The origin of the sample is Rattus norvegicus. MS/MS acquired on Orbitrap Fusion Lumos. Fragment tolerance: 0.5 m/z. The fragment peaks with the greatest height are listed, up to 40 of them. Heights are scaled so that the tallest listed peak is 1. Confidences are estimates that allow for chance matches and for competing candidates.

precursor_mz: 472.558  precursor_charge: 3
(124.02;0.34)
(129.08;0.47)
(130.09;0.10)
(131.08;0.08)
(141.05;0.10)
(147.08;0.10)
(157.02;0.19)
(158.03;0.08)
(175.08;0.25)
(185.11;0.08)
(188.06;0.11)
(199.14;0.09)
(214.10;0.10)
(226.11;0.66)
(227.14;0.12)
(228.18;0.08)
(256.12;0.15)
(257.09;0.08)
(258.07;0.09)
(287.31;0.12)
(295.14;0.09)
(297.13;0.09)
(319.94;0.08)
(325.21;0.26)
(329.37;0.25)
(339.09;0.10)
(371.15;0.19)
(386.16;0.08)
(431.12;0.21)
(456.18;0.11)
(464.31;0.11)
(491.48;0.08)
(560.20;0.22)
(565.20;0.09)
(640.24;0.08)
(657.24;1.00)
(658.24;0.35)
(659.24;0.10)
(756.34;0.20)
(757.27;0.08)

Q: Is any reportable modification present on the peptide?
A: Yes. Modification list: oxidation on M2.

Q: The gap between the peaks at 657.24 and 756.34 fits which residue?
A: Difference 99.10, in line with valine (V) (residue mass 99.07).

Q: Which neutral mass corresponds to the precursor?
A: 1414.652 Da, obtained as 3 × (m/z − 1.00728).

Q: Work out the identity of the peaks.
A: y1 +R = 175.08 | y3 +QQ = 431.12 | y4 +E = 560.20 | y5 +P = 657.24 | y6 +V = 756.34 | y8 2+ +PK = 491.48 | b3 +GM[Oxidation]D = 319.94 | y1-H2O = 157.02 | y5-NH3 = 640.24 | b7-H2O 2+ = 371.15 | y5 isotope = 658.24 | y6 isotope = 757.27

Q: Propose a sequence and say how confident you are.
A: GM[Oxidation]DDPKVPEQQR (99%)

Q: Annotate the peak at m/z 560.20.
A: The peak at m/z 560.20 comes from y4, that is, the last 4 residues (EQQR), charge 1+.

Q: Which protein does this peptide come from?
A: Carnitine O-acetyltransferase (Crat, Q704S8), residues 481 to 492.

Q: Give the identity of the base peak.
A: At m/z 657.24 the ion is y5, which denotes the last 5 residues (PEQQR), charge 1+.